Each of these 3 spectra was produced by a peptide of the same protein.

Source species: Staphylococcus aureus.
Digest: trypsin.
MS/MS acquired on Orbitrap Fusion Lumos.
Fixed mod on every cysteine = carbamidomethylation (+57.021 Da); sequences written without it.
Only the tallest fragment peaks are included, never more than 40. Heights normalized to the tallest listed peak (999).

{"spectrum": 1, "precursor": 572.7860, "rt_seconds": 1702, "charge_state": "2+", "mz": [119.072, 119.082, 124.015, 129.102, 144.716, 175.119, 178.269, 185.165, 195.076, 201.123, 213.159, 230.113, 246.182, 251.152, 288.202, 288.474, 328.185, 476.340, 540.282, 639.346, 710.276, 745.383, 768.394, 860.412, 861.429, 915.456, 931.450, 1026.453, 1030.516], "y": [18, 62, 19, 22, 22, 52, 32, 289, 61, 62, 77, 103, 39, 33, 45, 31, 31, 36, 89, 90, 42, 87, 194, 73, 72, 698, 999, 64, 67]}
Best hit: TQFEVTYTR, firm
Annotation: y7 (915.456), y6 (768.394), b2 (230.113), y5 (639.346), y4 (540.282), y1 (175.119)
Looks chimeric with: LVADDNVEIR, 2+, precursor 572.30. Ions: b2 (213.159), y2 (288.202), y6 (745.383), y7 (860.412), y8 (931.450), y9 (1030.516)

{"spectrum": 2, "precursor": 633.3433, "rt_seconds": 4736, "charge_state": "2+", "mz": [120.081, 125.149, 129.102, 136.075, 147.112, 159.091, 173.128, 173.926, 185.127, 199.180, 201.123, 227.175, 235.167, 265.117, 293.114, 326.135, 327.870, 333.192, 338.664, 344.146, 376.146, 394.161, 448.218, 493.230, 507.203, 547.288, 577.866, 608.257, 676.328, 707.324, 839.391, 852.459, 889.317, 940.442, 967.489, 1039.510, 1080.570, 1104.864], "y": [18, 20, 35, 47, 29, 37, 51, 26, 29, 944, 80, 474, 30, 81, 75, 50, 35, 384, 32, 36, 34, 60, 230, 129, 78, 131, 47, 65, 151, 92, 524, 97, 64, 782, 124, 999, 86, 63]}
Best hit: LIVTYEVDWK, firm
Annotation: y8 (1039.510), a2 (199.180), y7 (940.442), y6 (839.391), b2 (227.175), y2 (333.192), y3 (448.218), y5 (676.328), y4 (547.288), int. VTYE (493.230), int. TY (265.117), int. VT (201.123), int. YE (293.114), int. TYE (394.161), int. VT-CO (173.128), int. EVD-H2O (326.135), imm. Y (136.075), imm. W (159.091), int. EVD (344.146), y1-H2O (129.102), y5²⁺ (338.664), y1 (147.112)

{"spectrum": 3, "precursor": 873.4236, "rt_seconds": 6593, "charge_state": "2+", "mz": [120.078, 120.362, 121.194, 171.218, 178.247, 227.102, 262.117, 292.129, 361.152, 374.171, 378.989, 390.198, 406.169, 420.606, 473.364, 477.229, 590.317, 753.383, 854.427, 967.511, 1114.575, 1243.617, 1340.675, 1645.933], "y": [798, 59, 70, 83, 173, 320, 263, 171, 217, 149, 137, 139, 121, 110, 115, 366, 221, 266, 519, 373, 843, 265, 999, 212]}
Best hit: SGFNPEFLTYLSNEK, good; or SGFNPEFLTYISNEK, speculative
Annotation for the leading candidate: y11 (1340.675), y9 (1114.575), imm. F (120.078), y7 (854.427), y8 (967.511), y4 (477.229), int. PE (227.102), y6 (753.383), y10 (1243.617), int. FN (262.117), y5 (590.317), b3 (292.129), int. PEF (374.171), y3 (390.198), b4 (406.169)

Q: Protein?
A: Uncharacterized leukocidin-like protein 2 (SAV2005, Q931I5).

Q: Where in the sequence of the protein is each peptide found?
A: SGFNPEFLTYLSNEK (268-282), TQFEVTYTR (287-295), LIVTYEVDWK (322-331).

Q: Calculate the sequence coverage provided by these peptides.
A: 34/351 residues (10%).